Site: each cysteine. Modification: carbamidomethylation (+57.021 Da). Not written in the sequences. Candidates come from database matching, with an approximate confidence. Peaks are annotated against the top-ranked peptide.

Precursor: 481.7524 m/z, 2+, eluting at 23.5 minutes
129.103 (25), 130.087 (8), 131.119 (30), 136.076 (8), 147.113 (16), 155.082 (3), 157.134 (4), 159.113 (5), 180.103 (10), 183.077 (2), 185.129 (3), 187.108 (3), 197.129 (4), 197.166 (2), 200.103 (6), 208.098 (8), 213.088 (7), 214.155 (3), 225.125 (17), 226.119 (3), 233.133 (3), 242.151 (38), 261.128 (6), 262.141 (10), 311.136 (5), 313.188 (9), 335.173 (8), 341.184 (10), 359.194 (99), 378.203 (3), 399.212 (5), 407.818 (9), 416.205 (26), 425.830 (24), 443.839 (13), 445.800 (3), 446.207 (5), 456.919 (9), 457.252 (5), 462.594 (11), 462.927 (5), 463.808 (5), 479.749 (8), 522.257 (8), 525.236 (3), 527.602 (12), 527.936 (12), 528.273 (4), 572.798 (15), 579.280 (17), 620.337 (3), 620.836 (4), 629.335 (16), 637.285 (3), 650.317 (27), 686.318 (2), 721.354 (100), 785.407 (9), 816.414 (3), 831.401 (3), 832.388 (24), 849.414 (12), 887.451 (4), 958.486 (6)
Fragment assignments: 147.113 y1 +K; 262.141 y2 +D; 359.194 y3 +P; 522.257 y4 +Y; 579.280 y5 +G; 650.317 y6 +A; 721.354 y7 +A; 849.414 y8 +Q; 242.151 b2 +IQ; 313.188 b3 +A; 129.103 y1-H2O; 130.087 y1-NH3; 341.184 y3-H2O; 831.401 y8-H2O; 832.388 y8-NH3; 416.205 y8-H2O 2+; 225.125 b2-NH3; 214.155 a2; 200.103 internal QA; 213.088 internal PD; 136.076 immonium Y
Peptide call: IQAAGYPDK (99%)
Monoisotopic mass: 961.4869 Da | Precursor error: +3.5 ppm | Explained intensity: 61% | Cleavages seen: 8 of 8 | Protein match: Beta-enolase (ENO3, P13929) | Residues: 231-239 | Neutral mass: 961.490 Da | Residues the ladder does not order: none

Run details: organism=Homo sapiens. The peptide ions were fragmented by HCD.